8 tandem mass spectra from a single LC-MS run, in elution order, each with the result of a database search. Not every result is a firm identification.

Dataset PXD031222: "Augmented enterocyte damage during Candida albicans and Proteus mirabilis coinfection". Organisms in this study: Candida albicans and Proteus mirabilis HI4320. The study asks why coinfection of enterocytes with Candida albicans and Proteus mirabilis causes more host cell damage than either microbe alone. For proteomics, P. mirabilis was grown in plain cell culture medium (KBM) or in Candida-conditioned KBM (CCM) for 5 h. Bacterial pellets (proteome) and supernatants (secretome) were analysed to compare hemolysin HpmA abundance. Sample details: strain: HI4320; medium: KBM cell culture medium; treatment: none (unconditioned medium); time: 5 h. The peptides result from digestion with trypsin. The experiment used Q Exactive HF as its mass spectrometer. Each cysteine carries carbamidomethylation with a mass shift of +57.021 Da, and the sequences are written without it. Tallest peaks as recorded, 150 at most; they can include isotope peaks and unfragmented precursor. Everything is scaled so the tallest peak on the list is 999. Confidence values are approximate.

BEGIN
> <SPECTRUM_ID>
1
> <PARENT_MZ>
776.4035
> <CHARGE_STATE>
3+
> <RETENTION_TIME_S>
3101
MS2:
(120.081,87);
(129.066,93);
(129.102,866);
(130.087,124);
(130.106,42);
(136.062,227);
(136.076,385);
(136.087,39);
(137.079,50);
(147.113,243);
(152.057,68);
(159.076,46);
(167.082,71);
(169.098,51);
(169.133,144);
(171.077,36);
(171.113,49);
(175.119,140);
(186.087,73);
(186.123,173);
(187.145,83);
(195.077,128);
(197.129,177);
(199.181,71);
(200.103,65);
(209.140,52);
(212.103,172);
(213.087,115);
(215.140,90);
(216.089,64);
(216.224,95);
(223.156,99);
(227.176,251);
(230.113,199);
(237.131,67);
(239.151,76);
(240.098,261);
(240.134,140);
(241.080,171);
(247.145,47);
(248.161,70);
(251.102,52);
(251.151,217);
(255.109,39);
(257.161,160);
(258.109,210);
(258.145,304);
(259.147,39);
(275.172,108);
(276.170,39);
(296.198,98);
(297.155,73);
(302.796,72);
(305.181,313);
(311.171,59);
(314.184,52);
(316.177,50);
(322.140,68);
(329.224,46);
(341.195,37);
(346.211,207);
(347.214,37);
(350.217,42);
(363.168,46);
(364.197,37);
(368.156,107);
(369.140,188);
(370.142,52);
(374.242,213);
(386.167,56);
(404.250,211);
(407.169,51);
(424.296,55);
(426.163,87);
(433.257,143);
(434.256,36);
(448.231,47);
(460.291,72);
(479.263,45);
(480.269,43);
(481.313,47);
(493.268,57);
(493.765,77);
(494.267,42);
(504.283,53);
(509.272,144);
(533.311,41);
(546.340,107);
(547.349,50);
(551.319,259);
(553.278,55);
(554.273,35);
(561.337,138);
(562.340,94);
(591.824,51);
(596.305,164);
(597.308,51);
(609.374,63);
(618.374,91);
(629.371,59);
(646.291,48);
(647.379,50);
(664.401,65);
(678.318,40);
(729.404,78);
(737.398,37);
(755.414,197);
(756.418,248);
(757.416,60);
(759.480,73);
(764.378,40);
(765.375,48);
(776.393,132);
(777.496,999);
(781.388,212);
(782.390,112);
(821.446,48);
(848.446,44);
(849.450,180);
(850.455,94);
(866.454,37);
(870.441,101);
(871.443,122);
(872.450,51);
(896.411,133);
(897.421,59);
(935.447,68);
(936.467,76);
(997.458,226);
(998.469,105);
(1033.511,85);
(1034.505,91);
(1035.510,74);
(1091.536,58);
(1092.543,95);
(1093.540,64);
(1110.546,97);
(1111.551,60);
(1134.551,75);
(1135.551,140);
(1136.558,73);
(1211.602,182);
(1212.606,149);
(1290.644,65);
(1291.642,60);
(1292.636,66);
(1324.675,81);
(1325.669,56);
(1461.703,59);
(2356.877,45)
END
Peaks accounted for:
* 147.113 = y1 +K
* 275.172 = y2 +Q
* 346.211 = y3 +A
* 509.272 = y4 +Y
* 596.305 = y5 +S
* 781.388 = y7 +GQ
* 896.411 = y8 +N(deam)
* 997.458 = y9 +T
* 1110.546 = y10 +L
* 1211.602 = y11 +T
* 1324.675 = y12 +L
* 258.109 = b2 +QE
* 386.167 = b3 +Q
* 866.454 = b16++
* 129.102 = y1-H2O
* 130.087 = y1-NH3
* 257.161 = y2-H2O
* 258.145 = y2-NH3
* 1092.543 = y10-H2O
* 240.098 = b2-H2O
* 241.080 = b2-NH3
* 368.156 = b3-H2O
* 369.140 = b3-NH3
* 426.163 = b4-NH3
* 553.278 = b5-H2O
* 849.450 = b8-NH3
* 493.268 = b9-H2O++
* 230.113 = a2
* 296.198 = PVV internal
* 314.184 = QGK internal
* 322.140 = SYA internal
* 350.217 = VHL internal
* 363.168 = YAQ internal
* 424.296 = KPVV internal
* 433.257 = PVVH internal
* 546.340 = PVVHL internal
* 136.076 = Y immonium
* 130.106 = y1-H2O M+1
* 137.079 = Y immonium M+1
* 259.147 = y2-NH3 M+1
* 347.214 = y3 M+1
* 370.142 = b3-NH3 M+1
* 434.256 = PVVH internal M+1
* 597.308 = y5 M+1
* 782.390 = y7 M+1
* 850.455 = b8-NH3 M+1
* 897.421 = y8 M+1
* 998.469 = y9 M+1
* 1093.540 = y10-H2O M+1
* 1111.551 = y10 M+1
* 1212.606 = y11 M+1
* 1325.669 = y12 M+1
Assignment: QEQGKPVVHLTLTN(deam)GQSYAQK
Match confidence: very high, 99%

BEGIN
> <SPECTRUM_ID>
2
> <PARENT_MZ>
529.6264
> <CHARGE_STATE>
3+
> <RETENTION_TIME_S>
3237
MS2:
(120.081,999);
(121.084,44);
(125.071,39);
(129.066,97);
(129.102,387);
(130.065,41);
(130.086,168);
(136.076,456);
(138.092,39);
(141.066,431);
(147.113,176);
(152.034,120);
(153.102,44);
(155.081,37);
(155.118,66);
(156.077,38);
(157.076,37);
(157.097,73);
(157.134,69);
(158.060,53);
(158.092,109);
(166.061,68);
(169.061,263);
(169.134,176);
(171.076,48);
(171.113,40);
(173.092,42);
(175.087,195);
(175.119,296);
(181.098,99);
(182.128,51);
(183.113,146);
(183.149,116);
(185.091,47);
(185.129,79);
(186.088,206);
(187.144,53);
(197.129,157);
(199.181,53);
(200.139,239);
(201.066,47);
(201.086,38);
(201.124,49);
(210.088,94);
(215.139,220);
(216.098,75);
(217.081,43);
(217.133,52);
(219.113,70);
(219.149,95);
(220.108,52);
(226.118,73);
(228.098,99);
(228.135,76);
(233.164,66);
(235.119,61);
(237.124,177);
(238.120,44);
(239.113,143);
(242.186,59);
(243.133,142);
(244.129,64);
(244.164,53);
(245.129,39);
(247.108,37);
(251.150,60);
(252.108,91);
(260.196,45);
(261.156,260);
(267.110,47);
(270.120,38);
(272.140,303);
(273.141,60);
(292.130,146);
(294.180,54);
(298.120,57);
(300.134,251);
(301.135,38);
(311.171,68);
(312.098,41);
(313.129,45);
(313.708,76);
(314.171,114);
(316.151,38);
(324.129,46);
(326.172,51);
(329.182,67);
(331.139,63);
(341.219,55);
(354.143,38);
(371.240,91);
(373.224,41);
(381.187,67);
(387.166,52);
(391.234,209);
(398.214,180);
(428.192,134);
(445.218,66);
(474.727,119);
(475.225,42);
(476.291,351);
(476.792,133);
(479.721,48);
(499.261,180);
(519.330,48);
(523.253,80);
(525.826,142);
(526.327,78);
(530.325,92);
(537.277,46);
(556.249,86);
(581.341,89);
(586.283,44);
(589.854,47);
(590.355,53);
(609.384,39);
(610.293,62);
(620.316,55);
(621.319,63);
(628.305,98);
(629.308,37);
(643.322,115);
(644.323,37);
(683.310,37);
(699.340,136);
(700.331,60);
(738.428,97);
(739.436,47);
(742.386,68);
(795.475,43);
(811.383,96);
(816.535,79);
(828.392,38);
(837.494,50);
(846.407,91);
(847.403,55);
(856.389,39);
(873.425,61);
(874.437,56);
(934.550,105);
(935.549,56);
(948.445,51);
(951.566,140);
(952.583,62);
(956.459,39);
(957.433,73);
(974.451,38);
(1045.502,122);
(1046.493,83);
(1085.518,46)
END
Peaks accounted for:
* 175.119 = y1 +R
* 371.240 = y3 +PV
* 313.708 = y5++ +VR
* 951.566 = y8 +PVE
* 476.291 = y8++
* 525.826 = y9++ +V
* 589.854 = y10++ +Q
* 158.092 = y1-NH3
* 609.384 = y5-NH3
* 738.428 = y6-NH3
* 837.494 = y7-NH3
* 934.550 = y8-NH3
* 581.341 = y10-NH3++
* 228.098 = b3-H2O
* 136.076 = Y immonium
* 476.792 = y8++ M+1
* 526.327 = y9++ M+1
* 590.355 = y10++ M+1
* 739.436 = y6-NH3 M+1
* 935.549 = y8-NH3 M+1
Assignment: GSTYQVPVEVRPVR
Match confidence: high, 90%

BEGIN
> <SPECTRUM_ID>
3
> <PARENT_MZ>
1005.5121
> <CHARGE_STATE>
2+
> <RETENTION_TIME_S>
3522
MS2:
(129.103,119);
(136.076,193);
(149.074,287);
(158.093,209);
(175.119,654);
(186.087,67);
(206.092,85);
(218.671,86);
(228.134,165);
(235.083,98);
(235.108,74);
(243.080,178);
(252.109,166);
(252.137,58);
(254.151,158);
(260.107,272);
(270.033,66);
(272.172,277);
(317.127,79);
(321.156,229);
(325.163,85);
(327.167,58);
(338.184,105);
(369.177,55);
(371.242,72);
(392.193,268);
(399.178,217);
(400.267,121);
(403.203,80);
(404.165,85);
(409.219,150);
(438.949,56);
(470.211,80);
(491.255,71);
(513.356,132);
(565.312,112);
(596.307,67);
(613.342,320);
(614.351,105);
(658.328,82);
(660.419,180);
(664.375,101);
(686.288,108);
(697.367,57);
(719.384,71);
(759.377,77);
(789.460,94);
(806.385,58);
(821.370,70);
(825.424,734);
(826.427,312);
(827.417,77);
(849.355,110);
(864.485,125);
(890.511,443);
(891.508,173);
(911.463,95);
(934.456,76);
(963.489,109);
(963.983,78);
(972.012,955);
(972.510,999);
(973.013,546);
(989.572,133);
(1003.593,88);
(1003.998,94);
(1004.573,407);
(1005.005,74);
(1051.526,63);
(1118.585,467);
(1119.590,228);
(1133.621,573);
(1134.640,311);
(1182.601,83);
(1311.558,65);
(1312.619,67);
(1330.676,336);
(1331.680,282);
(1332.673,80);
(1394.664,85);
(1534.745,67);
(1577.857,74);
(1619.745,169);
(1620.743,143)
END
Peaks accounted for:
* 175.119 = y1 +R
* 338.184 = y2 +Y
* 409.219 = y3 +A
* 565.312 = y5 +GV
* 664.375 = y6 +V
* 864.485 = y8 +LS
* 1182.601 = y11 +NGM(ox)
* 1394.664 = y13 +PD
* 613.342 = b6
* 825.424 = b8 +PD
* 158.093 = y1-NH3
* 321.156 = y2-NH3
* 392.193 = y3-NH3
* 491.255 = y4-NH3
* 1051.526 = y10-NH3
* 1330.676 = y13-CH4SO
* 254.151 = b3-H2O
* 369.177 = b4-NH3
* 596.307 = b6-NH3
* 972.012 = prec-CH4SO++
* 228.134 = GVA internal
* 136.076 = Y immonium
* 614.351 = b6 M+1
* 826.427 = b8 M+1
* 972.510 = prec-CH4SO++ M+1
* 973.013 = prec-CH4SO++ M+2
* 1331.680 = y13-CH4SO M+1
* 1332.673 = y13-CH4SO M+2
Assignment: GTLNARPDNGM(ox)LSVGVAYR picked at isotope +3
Match confidence: high, 90%

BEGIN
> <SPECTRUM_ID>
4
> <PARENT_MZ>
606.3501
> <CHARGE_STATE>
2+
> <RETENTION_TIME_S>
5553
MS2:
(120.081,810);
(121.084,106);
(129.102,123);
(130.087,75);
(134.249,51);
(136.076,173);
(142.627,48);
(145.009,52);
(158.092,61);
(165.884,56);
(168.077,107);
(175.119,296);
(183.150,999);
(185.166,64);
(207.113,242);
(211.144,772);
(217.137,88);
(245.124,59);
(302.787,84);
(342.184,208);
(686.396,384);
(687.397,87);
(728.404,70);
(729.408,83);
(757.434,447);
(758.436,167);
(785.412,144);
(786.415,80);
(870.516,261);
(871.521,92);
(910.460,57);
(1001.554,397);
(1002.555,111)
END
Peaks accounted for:
* 175.119 = y1 +R
* 686.396 = y7
* 757.434 = y8 +A
* 870.516 = y9 +L
* 1001.554 = y10 +M
* 211.144 = b2 +PI
* 342.184 = b3 +M
* 158.092 = y1-NH3
* 183.150 = a2
* 687.397 = y7 M+1
* 758.436 = y8 M+1
* 871.521 = y9 M+1
* 1002.555 = y10 M+1
Assignment: PIMLAGGIGNIR
Match confidence: high, 90%

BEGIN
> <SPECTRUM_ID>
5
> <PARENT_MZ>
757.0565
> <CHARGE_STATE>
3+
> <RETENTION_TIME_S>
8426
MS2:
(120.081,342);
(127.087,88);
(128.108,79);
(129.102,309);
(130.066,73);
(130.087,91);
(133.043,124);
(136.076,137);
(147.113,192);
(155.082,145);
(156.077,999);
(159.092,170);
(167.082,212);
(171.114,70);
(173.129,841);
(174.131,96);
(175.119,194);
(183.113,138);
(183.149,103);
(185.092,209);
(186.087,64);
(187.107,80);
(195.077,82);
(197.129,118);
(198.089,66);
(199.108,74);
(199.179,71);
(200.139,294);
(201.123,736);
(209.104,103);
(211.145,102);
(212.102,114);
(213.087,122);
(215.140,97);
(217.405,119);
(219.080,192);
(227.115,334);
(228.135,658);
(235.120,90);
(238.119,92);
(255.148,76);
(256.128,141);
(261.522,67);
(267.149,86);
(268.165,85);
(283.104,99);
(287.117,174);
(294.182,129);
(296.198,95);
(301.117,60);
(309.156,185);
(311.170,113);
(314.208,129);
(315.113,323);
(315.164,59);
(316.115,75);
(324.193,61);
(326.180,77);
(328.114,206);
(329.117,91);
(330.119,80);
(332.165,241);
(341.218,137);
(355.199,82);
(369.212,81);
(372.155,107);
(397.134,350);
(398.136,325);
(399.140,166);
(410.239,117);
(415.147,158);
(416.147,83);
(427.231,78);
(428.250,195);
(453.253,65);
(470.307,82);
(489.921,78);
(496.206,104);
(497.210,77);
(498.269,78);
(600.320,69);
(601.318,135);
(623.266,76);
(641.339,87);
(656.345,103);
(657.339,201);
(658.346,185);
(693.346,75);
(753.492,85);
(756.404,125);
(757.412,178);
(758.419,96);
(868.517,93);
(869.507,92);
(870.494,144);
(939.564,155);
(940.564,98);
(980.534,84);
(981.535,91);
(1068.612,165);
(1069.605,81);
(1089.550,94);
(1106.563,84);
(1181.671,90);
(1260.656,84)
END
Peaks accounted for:
* 156.077 = y1 +H
* 227.115 = y2 +A
* 326.180 = y3 +V
* 427.231 = y4 +T
* 498.269 = y5 +A
* 1106.563 = y10
* 201.123 = b2 +TV
* 314.208 = b3 +I
* 428.250 = b4 +N
* 1260.656 = b12
* 209.104 = y2-H2O
* 1089.550 = y10-NH3
* 183.113 = b2-H2O
* 296.198 = b3-H2O
* 410.239 = b4-H2O
* 173.129 = a2
* 268.165 = IPG internal
* 309.156 = PPN internal
* 315.113 = PGC internal
* 341.218 = INI internal
* 623.266 = PGCPPN internal
* 120.081 = F immonium
* 133.043 = C(cam) immonium
* 174.131 = a2 M+1
* 316.115 = PGC internal M+1
Assignment: TVINIPGCPPNPHNFLATVAH
Match confidence: very high, 99%

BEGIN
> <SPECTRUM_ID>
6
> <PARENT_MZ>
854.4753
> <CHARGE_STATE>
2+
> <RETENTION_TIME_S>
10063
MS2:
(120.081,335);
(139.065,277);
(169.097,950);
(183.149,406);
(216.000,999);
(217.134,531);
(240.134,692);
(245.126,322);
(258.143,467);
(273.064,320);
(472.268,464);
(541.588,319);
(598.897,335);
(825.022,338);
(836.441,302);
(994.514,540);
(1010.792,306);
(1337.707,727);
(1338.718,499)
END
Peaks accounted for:
* 994.514 = y9
* 1337.707 = y12 +PFV
* 258.143 = b3 +VSA
* 245.126 = y2-NH3
* 169.097 = b2-H2O
* 240.134 = b3-H2O
* 120.081 = F immonium
* 1338.718 = y12 M+1
Assignment: VSALPFVASVFTNLSR
Match confidence: low, 60%

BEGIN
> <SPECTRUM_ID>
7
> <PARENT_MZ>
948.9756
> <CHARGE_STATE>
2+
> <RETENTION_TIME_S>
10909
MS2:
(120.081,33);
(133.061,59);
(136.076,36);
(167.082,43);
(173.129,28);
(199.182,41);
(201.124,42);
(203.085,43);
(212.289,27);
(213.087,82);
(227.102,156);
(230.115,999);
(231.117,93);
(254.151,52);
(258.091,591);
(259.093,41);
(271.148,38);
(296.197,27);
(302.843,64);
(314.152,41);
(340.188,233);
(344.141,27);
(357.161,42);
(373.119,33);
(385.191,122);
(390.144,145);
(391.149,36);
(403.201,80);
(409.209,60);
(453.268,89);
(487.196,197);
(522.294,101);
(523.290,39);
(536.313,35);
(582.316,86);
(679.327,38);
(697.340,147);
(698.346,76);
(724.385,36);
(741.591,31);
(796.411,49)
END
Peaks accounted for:
* 133.061 = y1 +N
* 230.115 = y2 +P
* 390.144 = y3 +C
* 487.196 = y4 +P
* 203.085 = b2 +MA
* 403.201 = b4 +LS
* 213.087 = y2-NH3
* 373.119 = y3-NH3
* 385.191 = b4-H2O
* 173.129 = LS-CO internal
* 201.124 = LS internal
* 227.102 = PE internal
* 258.091 = PC internal
* 296.197 = VVP internal
* 340.188 = LPE internal
* 357.161 = VPC internal
* 453.268 = LPEL internal
* 582.316 = PELLE internal
* 697.340 = PELLED internal
* 231.117 = y2 M+1
* 259.093 = PC internal M+1
* 391.149 = y3 M+1
* 698.346 = PELLED internal M+1
Assignment: MALSLPELLEDVVPCPN
Match confidence: high, 90%

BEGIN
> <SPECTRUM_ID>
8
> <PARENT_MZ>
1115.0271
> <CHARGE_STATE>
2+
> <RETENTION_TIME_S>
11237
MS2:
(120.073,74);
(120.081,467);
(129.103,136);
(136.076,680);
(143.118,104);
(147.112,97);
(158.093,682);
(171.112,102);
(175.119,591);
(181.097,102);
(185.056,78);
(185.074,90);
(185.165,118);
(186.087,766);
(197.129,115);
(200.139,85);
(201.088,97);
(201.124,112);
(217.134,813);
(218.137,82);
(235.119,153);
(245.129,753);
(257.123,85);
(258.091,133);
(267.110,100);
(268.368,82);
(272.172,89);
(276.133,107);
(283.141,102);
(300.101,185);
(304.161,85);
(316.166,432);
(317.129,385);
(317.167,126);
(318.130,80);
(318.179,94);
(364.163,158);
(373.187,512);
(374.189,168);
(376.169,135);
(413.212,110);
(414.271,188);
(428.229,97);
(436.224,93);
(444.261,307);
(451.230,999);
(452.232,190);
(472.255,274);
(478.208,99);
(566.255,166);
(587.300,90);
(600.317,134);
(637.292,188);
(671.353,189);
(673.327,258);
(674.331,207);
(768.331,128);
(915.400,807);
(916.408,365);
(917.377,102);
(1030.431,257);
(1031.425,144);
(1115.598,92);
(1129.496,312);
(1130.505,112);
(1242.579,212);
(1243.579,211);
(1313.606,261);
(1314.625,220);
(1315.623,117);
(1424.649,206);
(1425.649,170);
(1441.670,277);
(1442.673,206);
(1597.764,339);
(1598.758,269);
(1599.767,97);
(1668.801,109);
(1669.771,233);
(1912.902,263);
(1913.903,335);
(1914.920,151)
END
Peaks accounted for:
* 175.119 = y1 +R
* 304.161 = y2 +E
* 451.230 = y3 +F
* 566.255 = y4 +D
* 637.292 = y5 +A
* 768.331 = y6 +M
* 915.400 = y7 +F
* 1030.431 = y8 +D
* 1129.496 = y9 +V
* 1242.579 = y10 +L
* 1313.606 = y11 +A
* 1441.670 = y12 +Q
* 1597.764 = y14 +GV
* 1668.801 = y15 +A
* 1912.902 = y17 +PF
* 186.087 = b2 +NA
* 317.129 = b3 +M
* 1424.649 = y12-NH3
* 300.101 = b3-NH3
* 158.093 = a2
* 217.134 = PF-CO internal
* 245.129 = PF internal
* 276.133 = FAG internal
* 316.166 = PFA internal
* 373.187 = PFAG internal
* 376.169 = MPF internal
* 472.255 = PFAGV internal
* 120.081 = F immonium
* 218.137 = PF-CO internal M+1
* 317.167 = PFA internal M+1
* 318.130 = b3 M+1
* 374.189 = PFAG internal M+1
* 452.232 = y3 M+1
* 916.408 = y7 M+1
* 1031.425 = y8 M+1
* 1130.505 = y9 M+1
* 1243.579 = y10 M+1
* 1425.649 = y12-NH3 M+1
* 1442.673 = y12 M+1
* 1598.758 = y14 M+1
* 1599.767 = y14 M+2
* 1913.903 = y17 M+1
* 1914.920 = y17 M+2
Assignment: NAMPFAGVQALVDFMADFER
Match confidence: very high, 99%